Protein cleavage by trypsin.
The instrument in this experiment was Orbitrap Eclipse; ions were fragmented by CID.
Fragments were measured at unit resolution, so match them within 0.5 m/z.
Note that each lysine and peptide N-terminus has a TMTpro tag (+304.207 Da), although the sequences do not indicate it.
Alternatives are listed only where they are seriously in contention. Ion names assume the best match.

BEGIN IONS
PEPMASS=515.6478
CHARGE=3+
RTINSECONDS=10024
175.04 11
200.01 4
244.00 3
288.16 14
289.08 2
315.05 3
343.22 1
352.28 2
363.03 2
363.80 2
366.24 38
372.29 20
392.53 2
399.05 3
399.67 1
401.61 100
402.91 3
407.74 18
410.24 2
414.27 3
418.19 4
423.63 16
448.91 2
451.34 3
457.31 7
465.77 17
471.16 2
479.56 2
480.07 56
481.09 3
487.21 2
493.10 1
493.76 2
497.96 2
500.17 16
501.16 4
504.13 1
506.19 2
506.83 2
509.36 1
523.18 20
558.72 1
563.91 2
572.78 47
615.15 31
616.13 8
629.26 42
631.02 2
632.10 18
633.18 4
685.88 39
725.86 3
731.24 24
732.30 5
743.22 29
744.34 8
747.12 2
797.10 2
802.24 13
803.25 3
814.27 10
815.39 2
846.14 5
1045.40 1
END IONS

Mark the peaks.
175.04 y1 +R, 288.16 y2 +I, 500.17 y4 +VI, 615.15 y5 +D, 743.22 y6 +Q, 372.29 y6(2+), 814.27 y7 +A, 407.74 y7(2+), 418.19 b1 +L, 632.10 b3 +VD, 731.24 b4 +V, 366.24 b4(2+), 802.24 b5 +A, 401.61 b5(2+), 465.77 b6(2+) +Q, 1045.40 b7 +D, 523.18 b7(2+), 572.78 b8(2+) +V, 629.26 b9(2+) +I, 685.88 b10(2+) +I, 501.16 y4 13C, 616.13 y5 13C, 633.18 b3 13C, 732.30 b4 13C, 744.34 y6 13C, 803.25 b5 13C, 815.39 y7 13C

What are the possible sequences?
LVDVAQDVIIR 0.99

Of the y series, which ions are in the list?
y1, y2, y4, y5, y6 and y7.

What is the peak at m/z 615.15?
At m/z 615.15: y5, corresponding to the last 5 residues (DVIIR), charge 1+.

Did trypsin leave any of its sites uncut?
Missed cleavages: none.

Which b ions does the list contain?
b1, b3, b4, b5, b6, b7, b8, b9 and b10.